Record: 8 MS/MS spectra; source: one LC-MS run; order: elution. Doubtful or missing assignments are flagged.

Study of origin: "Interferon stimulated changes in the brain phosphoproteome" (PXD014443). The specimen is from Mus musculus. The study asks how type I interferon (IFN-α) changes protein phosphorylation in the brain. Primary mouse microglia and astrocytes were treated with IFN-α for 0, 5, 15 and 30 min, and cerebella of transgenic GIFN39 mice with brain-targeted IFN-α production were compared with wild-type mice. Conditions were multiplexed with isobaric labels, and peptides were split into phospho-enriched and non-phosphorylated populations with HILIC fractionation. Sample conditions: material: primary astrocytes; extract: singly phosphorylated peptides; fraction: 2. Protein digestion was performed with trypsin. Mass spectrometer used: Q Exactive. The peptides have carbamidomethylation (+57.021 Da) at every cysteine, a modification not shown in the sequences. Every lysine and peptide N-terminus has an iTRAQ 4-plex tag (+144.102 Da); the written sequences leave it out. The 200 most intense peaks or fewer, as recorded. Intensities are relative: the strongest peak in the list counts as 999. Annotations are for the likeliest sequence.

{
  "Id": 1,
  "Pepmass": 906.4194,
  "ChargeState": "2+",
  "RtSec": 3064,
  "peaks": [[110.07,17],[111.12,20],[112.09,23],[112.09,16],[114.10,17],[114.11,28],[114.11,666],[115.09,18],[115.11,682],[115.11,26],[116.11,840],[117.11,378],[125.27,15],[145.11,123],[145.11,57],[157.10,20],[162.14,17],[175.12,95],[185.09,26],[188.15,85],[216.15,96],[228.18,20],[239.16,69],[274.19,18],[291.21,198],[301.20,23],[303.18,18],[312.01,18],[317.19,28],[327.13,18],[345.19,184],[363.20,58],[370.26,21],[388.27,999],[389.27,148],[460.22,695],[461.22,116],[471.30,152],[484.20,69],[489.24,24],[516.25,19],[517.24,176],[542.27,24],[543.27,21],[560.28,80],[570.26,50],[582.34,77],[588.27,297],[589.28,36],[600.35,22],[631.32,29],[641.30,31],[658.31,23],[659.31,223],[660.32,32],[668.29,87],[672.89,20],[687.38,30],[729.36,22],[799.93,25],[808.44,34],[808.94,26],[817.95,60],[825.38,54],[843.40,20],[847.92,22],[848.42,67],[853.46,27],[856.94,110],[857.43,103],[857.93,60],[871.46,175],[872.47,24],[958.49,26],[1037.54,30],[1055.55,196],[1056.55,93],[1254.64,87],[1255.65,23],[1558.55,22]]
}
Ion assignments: y(1) +K 291.21 | y(2) +P 388.27 | b(1) +A 216.15 | b(2) +E 345.19 | b(3) +D 460.22 | b(4) +G 517.24 | b(5) +A 588.27 | b(6) +A 659.31 | b(8) +PS 843.40 | y(1)-17 274.19 | y(2)-18 370.26 | y(3)-98 471.30 | y(4)-98 600.35 | y(5)-98 687.38 | y(7)-98 871.46 | y(9)-98 1055.55 | y(12)-98 1254.64 | b(5)-18 570.26 | b(6)-18 641.30 | b(8)-18 825.38 | a(1) 188.15 | a(2) 317.19 | a(4) 489.24 | a(5) 560.28 | a(6) 631.32 | int. PS-28 157.10 | int. PS 185.09 | tag ion 145.11 | reporter 114.11 | reporter 114.11 | reporter 115.11 | reporter 115.11 | reporter 116.11 | reporter 117.11 | y(2) isotope 389.27 | b(3) isotope 461.22 | b(5) isotope 589.28 | b(6) isotope 660.32 | y(7)-98 isotope 872.47 | y(9)-98 isotope 1056.55 | y(12)-98 isotope 1255.65
Assignment: AEDGAAPSPSSET(ph)PK
Certainty: 0.95
Alternatives: none
Mods: phosphorylation on T13
Molecular formula: C67[13C]6H119N18[15N]2O31P
Protein: Myristoylated alanine-rich C-kinase substrate (Marcks, P26645)
Neutral mass: 1810.824 Da

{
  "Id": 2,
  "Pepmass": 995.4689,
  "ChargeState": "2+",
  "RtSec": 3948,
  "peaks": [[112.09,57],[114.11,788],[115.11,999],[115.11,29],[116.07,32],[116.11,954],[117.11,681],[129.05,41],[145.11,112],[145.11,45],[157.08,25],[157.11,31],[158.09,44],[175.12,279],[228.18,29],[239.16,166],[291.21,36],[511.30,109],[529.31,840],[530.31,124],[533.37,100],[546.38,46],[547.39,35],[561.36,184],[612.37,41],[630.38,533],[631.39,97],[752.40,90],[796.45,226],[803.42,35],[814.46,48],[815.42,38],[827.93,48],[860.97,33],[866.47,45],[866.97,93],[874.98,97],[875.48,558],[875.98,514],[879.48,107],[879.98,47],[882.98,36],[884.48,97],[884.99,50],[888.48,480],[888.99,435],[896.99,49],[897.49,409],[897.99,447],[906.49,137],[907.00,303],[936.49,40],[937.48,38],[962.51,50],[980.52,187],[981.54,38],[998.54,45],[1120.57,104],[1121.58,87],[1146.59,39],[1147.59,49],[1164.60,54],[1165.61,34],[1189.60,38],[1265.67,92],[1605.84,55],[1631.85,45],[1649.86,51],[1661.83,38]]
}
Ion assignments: y(1) +R 175.12 | y(5) 529.31 | b(3) +SGK 561.36 | y(1)-18 157.11 | y(1)-17 158.09 | y(5)-18 511.30 | y(8)-98 796.45 | y(10)-98 980.52 | y(12)-98 1164.60 | b(4)-98 630.38 | b(6)-98 814.46 | b(8)-98 998.54 | a(3) 533.37 | immonium R-17 112.09 | tag ion 145.11 | reporter 114.11 | reporter 115.11 | reporter 115.11 | reporter 116.11 | reporter 117.11 | y(5) isotope 530.31 | b(4)-98 isotope 631.39 | y(12)-98 isotope 1165.61
Assignment: SGKS(ph)PSPSPTS(ph)PGSLR
Certainty: 0.80
Alternatives: none
Neutral mass: 1988.923 Da

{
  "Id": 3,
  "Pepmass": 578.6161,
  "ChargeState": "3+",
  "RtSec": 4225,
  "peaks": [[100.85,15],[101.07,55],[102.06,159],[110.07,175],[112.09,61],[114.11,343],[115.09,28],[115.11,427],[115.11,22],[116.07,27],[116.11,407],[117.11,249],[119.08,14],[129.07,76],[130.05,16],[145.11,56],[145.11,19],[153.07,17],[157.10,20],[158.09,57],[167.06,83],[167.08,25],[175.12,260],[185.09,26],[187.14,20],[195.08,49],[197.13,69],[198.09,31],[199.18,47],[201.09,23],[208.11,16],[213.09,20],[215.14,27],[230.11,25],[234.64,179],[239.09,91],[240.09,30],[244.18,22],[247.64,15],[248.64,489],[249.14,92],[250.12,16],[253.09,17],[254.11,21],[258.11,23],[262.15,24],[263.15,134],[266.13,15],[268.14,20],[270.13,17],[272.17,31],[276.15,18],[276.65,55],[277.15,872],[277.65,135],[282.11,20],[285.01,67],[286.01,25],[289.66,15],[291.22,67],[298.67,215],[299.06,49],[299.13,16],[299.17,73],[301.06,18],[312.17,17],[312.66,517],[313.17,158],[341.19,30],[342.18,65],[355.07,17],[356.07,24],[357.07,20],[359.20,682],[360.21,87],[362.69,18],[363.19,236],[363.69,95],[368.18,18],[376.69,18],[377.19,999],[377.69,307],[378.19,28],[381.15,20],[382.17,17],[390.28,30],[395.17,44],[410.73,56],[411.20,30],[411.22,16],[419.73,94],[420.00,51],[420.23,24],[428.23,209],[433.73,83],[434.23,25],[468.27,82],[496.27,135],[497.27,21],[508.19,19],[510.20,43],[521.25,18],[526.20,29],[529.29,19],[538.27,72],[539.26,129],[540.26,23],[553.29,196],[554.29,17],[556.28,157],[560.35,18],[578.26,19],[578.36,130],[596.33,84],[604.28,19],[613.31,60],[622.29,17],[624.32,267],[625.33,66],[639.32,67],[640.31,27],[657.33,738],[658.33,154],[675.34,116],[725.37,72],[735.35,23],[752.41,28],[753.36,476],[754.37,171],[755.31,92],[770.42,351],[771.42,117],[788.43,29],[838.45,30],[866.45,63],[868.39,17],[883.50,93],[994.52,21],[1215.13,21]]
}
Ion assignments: y(1) +R 175.12 | y(2) +S 262.15 | y(4) +S(ph)P 526.20 | y(6) +TQ 755.31 | y(7) +I 868.39 | b(1) +V 244.18 | b(2) +D 359.20 | b(3) +H 496.27 | b(3)^2+ 248.64 | b(4) +G 553.29 | b(4)^2+ 277.15 | b(5) +A 624.32 | b(5)^2+ 312.66 | b(6) +E 753.36 | b(6)^2+ 377.19 | b(7) +I 866.45 | b(7)^2+ 433.73 | y(1)-17 158.09 | y(3)-17 342.18 | y(4)-98 428.23 | y(4)-18 508.19 | y(5)-98 556.28 | y(6)-98 657.33 | y(7)-98 770.42 | y(8)-98 883.50 | b(2)-18 341.19 | b(4)-18^2+ 268.14 | b(6)-18 735.35 | b(6)-18^2+ 368.18 | a(3) 468.27 | a(5) 596.33 | a(6) 725.37 | a(7) 838.45 | int. GA 129.07 | int. PS-28 157.10 | int. PS-18 167.08 | int. PS 185.09 | int. IT-28 187.14 | int. IT-18 197.13 | int. AE 201.09 | int. IT 215.14 | int. TQ 230.11 | int. DH 253.09 | int. GAE 258.11 | int. HGA 266.13 | int. DHGA 381.15 | int. HGAE 395.17 | int. ITQS(ph) 510.20 | immonium Q 101.07 | immonium E 102.06 | immonium H 110.07 | immonium R-17 112.09 | tag ion 145.11 | reporter 114.11 | reporter 115.11 | reporter 115.11 | reporter 116.11 | reporter 117.11 | b(3)^2+ isotope 249.14 | b(4)^2+ isotope 277.65 | b(5)^2+ isotope 313.17 | b(2) isotope 360.21 | b(6)^2+ isotope 377.69 | b(6)^2+ 2nd isotope 378.19 | b(7)^2+ isotope 434.23 | b(3) isotope 497.27 | b(4) isotope 554.29 | b(5) isotope 625.33 | y(6)-98 isotope 658.33 | b(6) isotope 754.37 | y(7)-98 isotope 771.42
Assignment: VDHGAEIITQS(ph)PSR
Certainty: 0.95
Alternatives: none
Mods: phosphorylation on S11
Molecular formula: C67[13C]3H117N21[15N]O27P
Protein: Microtubule-associated protein 2 (Map2, P20357)
Neutral mass: 1732.826 Da

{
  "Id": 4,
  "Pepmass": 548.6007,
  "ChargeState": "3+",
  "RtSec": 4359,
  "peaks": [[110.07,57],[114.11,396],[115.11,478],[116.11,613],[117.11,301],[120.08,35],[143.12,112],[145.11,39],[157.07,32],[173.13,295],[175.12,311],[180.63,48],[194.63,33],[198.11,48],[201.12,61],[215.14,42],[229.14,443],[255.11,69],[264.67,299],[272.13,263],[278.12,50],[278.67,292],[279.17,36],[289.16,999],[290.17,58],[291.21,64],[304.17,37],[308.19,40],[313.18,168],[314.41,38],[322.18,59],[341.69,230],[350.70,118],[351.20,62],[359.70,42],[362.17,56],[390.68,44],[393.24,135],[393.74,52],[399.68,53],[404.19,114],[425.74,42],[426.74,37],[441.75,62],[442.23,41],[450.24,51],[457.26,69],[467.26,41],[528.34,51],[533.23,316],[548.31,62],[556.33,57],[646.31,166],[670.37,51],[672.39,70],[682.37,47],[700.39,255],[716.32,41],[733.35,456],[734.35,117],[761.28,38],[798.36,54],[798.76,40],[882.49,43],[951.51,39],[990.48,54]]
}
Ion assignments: y(1) +R 175.12 | y(2) +N 289.16 | y(3) +D 404.19 | y(4) +E 533.23 | y(5) +L 646.31 | y(6) +S 733.35 | y(9) +SGI 990.48 | b(2)^2+ +RS 194.63 | b(3)^2+ +S(ph) 278.12 | b(6) +VSG 798.36 | b(6)^2+ 399.68 | y(2)-17 272.13 | y(6)-17 716.32 | b(3)-98 457.26 | b(3)-98^2+ 229.14 | b(4)-98 556.33 | b(4)-98^2+ 278.67 | b(5)-98^2+ 322.18 | b(5)-18^2+ 362.17 | b(6)-98 700.39 | b(6)-98^2+ 350.70 | b(6)-18^2+ 390.68 | int. IS-28 173.13 | int. IS 201.12 | tag ion 145.11 | reporter 114.11 | reporter 115.11 | reporter 116.11 | reporter 117.11 | b(4)-98^2+ isotope 279.17 | y(2) isotope 290.17 | b(6)-98^2+ isotope 351.20 | y(6) isotope 734.35
Assignment: RSS(ph)VSGISLEDNR
Certainty: 0.85
Alternatives: RS(ph)SVSGISLEDNR (confidence 0.10)
The peaks do not settle the modification site.
Mods: phosphorylation on S3
Molecular formula: C60[13C]3H111N21[15N]O27P
Protein: PDZ and LIM domain protein 4 (Pdlim4, P70271)
Neutral mass: 1642.780 Da

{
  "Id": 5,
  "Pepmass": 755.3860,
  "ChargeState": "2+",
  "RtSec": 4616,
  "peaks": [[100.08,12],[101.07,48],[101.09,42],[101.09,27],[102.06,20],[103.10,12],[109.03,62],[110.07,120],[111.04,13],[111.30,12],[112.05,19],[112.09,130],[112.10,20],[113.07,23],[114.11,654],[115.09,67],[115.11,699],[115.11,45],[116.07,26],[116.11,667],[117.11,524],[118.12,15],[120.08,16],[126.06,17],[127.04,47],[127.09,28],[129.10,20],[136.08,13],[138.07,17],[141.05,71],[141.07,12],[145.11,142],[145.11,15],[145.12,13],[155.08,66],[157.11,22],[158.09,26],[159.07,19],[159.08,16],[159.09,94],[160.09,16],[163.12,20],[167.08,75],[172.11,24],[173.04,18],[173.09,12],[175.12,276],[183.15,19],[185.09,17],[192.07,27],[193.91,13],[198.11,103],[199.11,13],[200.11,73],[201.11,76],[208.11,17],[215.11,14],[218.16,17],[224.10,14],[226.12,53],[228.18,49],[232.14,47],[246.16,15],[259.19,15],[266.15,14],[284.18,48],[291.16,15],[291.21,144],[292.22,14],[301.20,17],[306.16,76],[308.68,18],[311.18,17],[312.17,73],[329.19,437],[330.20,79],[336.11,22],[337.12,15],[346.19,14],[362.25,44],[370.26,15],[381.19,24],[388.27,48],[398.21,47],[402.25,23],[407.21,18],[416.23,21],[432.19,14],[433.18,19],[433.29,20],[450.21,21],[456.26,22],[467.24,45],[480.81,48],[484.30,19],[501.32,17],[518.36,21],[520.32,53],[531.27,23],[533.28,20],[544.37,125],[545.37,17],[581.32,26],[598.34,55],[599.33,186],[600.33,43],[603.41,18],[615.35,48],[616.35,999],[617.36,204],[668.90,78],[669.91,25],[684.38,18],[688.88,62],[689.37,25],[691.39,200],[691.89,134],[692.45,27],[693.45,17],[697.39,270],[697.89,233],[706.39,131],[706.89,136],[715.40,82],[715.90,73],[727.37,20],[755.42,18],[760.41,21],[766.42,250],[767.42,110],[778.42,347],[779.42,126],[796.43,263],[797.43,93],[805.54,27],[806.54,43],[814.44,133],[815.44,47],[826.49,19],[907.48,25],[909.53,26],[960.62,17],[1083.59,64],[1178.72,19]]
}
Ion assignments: y(1) +R 175.12 | y(2) +G 232.14 | y(3) +P 329.19 | b(3) +RIS 501.32 | b(4) +D 616.35 | b(6) +PL 826.49 | y(1)-18 157.11 | y(1)-17 158.09 | y(2)-17 215.11 | y(3)-18 311.18 | y(3)-17 312.17 | y(4)-98 398.21 | y(8)-98 796.43 | b(3)-17 484.30 | b(4)-18 598.34 | b(4)-17 599.33 | b(7)-18 909.53 | b(9)-98 1083.59 | prec-98^2+ 706.39 | immonium R-17 112.09 | tag ion 145.11 | reporter 114.11 | reporter 115.11 | reporter 115.11 | reporter 116.11 | reporter 117.11 | reporter isotope 118.12 | y(3) isotope 330.20 | b(4)-17 isotope 600.33 | b(4) isotope 617.36 | prec-98^2+ isotope 706.89 | y(8)-98 isotope 797.43
Assignment: RISDPLTSS(ph)PGR
Certainty: 0.70
Alternatives: RISDPLTS(ph)SPGR (confidence 0.10); RISDPLT(ph)SSPGR (confidence 0.10)
The peaks do not settle the modification site.
Protein: DNA replication licensing factor MCM2 (Mcm2, P97310)
Neutral mass: 1508.757 Da

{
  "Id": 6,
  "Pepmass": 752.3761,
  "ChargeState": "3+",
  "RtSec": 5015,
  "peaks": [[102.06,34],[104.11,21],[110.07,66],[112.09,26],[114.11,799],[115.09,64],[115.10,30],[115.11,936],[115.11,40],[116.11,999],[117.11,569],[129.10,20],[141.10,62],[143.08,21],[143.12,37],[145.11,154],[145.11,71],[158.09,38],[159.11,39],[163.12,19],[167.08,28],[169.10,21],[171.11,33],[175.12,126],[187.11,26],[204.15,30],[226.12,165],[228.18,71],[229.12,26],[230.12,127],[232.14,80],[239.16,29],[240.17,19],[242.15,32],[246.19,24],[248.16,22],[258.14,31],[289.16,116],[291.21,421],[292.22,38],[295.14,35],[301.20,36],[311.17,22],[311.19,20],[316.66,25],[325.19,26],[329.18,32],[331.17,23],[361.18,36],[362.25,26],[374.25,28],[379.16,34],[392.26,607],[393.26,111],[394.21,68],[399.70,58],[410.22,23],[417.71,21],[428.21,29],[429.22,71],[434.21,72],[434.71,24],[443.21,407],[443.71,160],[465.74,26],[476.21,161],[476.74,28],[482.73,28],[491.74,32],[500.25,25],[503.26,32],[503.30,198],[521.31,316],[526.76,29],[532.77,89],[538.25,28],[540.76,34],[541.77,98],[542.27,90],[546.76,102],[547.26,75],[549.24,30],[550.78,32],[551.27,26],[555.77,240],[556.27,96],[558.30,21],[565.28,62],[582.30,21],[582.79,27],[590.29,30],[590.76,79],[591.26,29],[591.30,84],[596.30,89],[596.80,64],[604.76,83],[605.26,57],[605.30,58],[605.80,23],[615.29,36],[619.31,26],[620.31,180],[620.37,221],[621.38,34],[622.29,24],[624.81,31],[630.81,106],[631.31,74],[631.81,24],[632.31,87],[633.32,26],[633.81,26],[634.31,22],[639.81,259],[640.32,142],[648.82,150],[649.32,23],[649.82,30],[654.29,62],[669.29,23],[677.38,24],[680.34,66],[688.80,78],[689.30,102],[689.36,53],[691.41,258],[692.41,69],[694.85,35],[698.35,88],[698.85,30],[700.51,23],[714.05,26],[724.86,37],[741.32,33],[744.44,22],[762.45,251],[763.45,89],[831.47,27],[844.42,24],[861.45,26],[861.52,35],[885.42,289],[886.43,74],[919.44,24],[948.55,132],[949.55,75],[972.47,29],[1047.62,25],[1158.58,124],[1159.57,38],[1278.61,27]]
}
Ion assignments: y(1) +K 291.21 | y(2) +T 392.26 | y(3) +E 521.31 | y(4) +V 620.37 | y(5) +A 691.41 | y(6) +A 762.45 | y(7) +V 861.52 | y(8) +S 948.55 | y(9) +V 1047.62 | b(1) +S 232.14 | b(2) +E 361.18 | b(3) +D 476.21 | b(4) +R 632.31 | b(4)^2+ 316.66 | b(9)^2+ 604.76 | b(10)^2+ +V 654.29 | y(2)-18 374.25 | y(3)-18 503.30 | y(6)-18 744.44 | b(4)-17 615.29 | b(6)-98^2+ 399.70 | b(7)-98 885.42 | b(7)-98^2+ 443.21 | b(8)-98^2+ 491.74 | b(9)-98^2+ 555.77 | b(10)-98^2+ 605.30 | b(11)-98^2+ 648.82 | b(11)-18^2+ 688.80 | b(12)-98^2+ 698.35 | a(1) 204.15 | int. AA-28 115.09 | int. AA 143.08 | int. VA-28 143.12 | int. VS-28 159.11 | int. VS-18 169.10 | int. VA 171.11 | int. VS 187.11 | int. PQ 226.12 | int. VE 229.12 | int. VAA 242.15 | int. SVA 258.14 | int. PQV 325.19 | int. SVAA 329.18 | immonium E 102.06 | immonium R-17 112.09 | tag ion 145.11 | reporter 114.11 | reporter 115.10 | reporter 115.11 | reporter 115.11 | reporter 116.11 | reporter 117.11 | y(1) isotope 292.22 | y(2) isotope 393.26 | b(7)-98^2+ isotope 443.71 | b(9)-98^2+ isotope 556.27 | b(9)^2+ isotope 605.26 | b(10)-98^2+ isotope 605.80 | y(4) isotope 621.38 | b(4) isotope 633.32 | b(4) 2nd isotope 634.31 | b(11)-98^2+ isotope 649.32 | b(11)-98^2+ 2nd isotope 649.82 | b(11)-18^2+ isotope 689.30 | y(5) isotope 692.41 | y(6) isotope 763.45 | b(7)-98 isotope 886.43 | y(8) isotope 949.55
Assignment: SEDRPS(ph)SPQVSVAAVETK
Certainty: 0.55
Alternatives: SEDRPSS(ph)PQVSVAAVETK (confidence 0.40)
The peaks do not settle the modification site.
Neutral mass: 2254.106 Da

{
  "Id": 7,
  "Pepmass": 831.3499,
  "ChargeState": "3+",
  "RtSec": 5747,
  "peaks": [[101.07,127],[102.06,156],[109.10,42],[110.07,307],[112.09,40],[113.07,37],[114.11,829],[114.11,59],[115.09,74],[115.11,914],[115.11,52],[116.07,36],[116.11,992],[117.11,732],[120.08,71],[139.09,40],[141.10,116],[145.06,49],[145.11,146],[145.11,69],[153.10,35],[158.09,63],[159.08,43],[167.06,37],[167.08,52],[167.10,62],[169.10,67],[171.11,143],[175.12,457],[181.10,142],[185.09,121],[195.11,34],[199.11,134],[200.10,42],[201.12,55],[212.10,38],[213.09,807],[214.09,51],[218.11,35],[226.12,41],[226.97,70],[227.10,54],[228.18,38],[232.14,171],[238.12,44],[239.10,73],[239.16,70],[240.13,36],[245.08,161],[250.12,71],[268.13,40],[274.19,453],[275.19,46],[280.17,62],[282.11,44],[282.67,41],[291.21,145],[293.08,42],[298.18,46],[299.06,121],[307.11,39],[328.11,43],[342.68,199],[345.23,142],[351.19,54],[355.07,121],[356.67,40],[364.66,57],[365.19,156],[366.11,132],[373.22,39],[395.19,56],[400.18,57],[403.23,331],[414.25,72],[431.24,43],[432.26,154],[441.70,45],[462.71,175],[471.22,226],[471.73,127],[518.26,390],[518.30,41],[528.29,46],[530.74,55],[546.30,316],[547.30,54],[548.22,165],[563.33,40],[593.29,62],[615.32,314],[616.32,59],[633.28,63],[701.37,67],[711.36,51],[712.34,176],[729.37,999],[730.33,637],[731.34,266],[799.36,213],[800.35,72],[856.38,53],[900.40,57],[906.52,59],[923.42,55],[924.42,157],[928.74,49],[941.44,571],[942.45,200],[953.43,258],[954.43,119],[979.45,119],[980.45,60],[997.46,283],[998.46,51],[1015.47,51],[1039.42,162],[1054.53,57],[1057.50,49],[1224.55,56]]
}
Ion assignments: y(1) +R 175.12 | y(2) +V 274.19 | y(3) +E 403.23 | y(4) +D 518.26 | y(5) +D 633.28 | y(6) +P 730.33 | y(9)^2+ +PTS(ph) 548.22 | b(1) +S 232.14 | b(2) +L 345.23 | b(3) +S 432.26 | b(4) +N 546.30 | b(8) 1039.42 | y(1)-17 158.09 | y(7)-98 799.36 | y(7)-98^2+ 400.18 | y(8)-98 900.40 | y(9)-98 997.46 | b(3)-18 414.25 | b(4)-18 528.29 | b(5)-98 615.32 | b(6)-98 729.37 | b(8)-98 941.44 | b(9)-98 1054.53 | int. SG 145.06 | int. GT 159.08 | int. TP-28 171.11 | int. TP-18 181.10 | int. PD-28 185.09 | int. TP 199.11 | int. LS 201.12 | int. NP 212.10 | int. PD 213.09 | int. DE 245.08 | int. PDD 328.11 | int. PTS(ph) 366.11 | immonium E 102.06 | immonium R-17 112.09 | tag ion 145.11 | reporter 114.11 | reporter 114.11 | reporter 115.11 | reporter 115.11 | reporter 116.11 | reporter 117.11 | int. PD isotope 214.09 | y(2) isotope 275.19 | b(4) isotope 547.30 | b(5)-98 isotope 616.32 | y(6) isotope 731.34 | y(7)-98 isotope 800.35 | b(8)-98 isotope 942.45 | y(9)-98 isotope 998.46
Assignment: SLSNS(ph)NPDISGTPTS(ph)PDDEVR
Certainty: 0.98
Alternatives: none
Mods: phosphorylation on S5 and phosphorylation on S15
Molecular formula: C92[13C]3H156N27[15N]O46P2
Protein: Dedicator of cytokinesis protein 7 (Dock7, Q8R1A4)
Neutral mass: 2491.028 Da

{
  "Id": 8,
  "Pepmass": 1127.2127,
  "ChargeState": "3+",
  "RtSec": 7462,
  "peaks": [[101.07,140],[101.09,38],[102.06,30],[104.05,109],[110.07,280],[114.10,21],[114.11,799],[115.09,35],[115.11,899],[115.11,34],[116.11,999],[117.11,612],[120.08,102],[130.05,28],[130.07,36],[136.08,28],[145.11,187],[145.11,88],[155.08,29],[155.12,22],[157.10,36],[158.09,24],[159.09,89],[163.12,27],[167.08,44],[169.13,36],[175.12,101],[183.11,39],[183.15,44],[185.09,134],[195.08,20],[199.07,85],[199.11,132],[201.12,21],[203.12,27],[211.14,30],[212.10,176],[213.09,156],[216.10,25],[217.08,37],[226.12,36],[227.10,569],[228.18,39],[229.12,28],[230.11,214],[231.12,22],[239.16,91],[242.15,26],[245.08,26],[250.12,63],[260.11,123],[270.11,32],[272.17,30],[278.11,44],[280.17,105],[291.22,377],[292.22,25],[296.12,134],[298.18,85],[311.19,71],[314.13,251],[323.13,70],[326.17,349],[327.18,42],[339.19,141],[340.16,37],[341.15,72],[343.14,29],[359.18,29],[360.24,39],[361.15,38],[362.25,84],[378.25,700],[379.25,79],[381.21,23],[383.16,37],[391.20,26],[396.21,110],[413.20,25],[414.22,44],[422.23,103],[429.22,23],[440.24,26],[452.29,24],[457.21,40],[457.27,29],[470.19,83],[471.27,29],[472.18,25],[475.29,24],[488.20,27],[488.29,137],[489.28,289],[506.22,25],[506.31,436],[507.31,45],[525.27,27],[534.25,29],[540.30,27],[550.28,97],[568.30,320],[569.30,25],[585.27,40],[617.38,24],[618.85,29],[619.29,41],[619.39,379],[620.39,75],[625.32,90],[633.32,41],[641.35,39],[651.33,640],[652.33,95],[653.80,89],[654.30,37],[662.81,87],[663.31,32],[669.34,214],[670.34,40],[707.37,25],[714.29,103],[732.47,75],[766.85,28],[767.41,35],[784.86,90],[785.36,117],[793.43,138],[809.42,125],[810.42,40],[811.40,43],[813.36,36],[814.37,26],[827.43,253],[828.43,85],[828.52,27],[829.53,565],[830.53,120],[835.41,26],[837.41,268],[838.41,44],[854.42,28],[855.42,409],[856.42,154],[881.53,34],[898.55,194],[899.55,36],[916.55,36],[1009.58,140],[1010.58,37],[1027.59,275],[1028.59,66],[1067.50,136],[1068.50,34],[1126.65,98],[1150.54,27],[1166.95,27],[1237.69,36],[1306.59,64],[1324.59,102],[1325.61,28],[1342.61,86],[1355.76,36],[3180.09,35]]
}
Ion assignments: y(1) +K 291.22 | y(2) +S 378.25 | y(3) +Q 506.31 | y(4) +L 619.39 | y(5) +L 732.47 | y(6) +P 829.53 | b(2) +GH 339.19 | b(3) +T 440.24 | b(4) +Q 568.30 | b(5) +T 669.34 | b(6) +W 855.42 | b(8) +PD 1067.50 | b(8)^2+ 534.25 | b(11) +TSS 1342.61 | b(13)^2+ +PE 784.86 | b(22)^2+ 1324.59 | y(2)-18 360.24 | y(3)-18 488.29 | y(3)-17 489.28 | y(7)-98 898.55 | y(8)-98 1027.59 | y(11)-98 1355.76 | b(3)-18 422.23 | b(4)-18 550.28 | b(5)-18 651.33 | b(5)-18^2+ 326.17 | b(6)-18 837.41 | b(9)-18 1150.54 | b(10)-18^2+ 619.29 | b(11)-18^2+ 662.81 | a(2) 311.19 | a(4) 540.30 | a(5) 641.35 | a(6) 827.43 | int. SP-28 157.10 | int. SP-18 167.08 | int. PL-28 183.15 | int. SP 185.09 | int. DT-18 199.07 | int. PE-28 199.11 | int. EV-28 201.12 | int. VM-28 203.12 | int. PL 211.14 | int. TQ-18 212.10 | int. PD 213.09 | int. QS 216.10 | int. DT 217.08 | int. PE 227.10 | int. EV 229.12 | int. TQ 230.11 | int. VM 231.12 | int. LQ 242.15 | int. MQ 260.11 | int. PDT-18 296.12 | int. PDT 314.13 | int. MQT-18 343.14 | int. VMQ 359.18 | int. MQT 361.15 | int. SPEV 413.20 | int. PLLQ 452.29 | int. PEVM 457.21 | int. PDTSS 488.20 | int. PEVMQ 585.27 | immonium Q 101.07 | immonium E 102.06 | immonium M 104.05 | immonium H 110.07 | immonium W 159.09 | tag ion 145.11 | reporter 114.10 | reporter 114.11 | reporter 115.11 | reporter 115.11 | reporter 116.11 | reporter 117.11 | y(1) isotope 292.22 | y(2) isotope 379.25 | y(3) isotope 507.31 | b(4) isotope 569.30 | y(4) isotope 620.39 | b(5)-18 isotope 652.33 | b(11)-18^2+ isotope 663.31 | b(5) isotope 670.34 | b(13)^2+ isotope 785.36 | a(6) isotope 828.43 | y(6) isotope 830.53 | b(6)-18 isotope 838.41 | b(6) isotope 856.42 | y(7)-98 isotope 899.55 | y(8)-98 isotope 1028.59 | b(8) isotope 1068.50
Assignment: GHTQTWPDTSSPEVMQTQVES(ph)PLLQSK
Certainty: 0.98
Alternatives: none
Mods: phosphorylation on S21
Molecular formula: C137[13C]6H228N37[15N]2O51PS
Protein: Serine/arginine repetitive matrix protein 2 (Srrm2, Q8BTI8)
Neutral mass: 3378.616 Da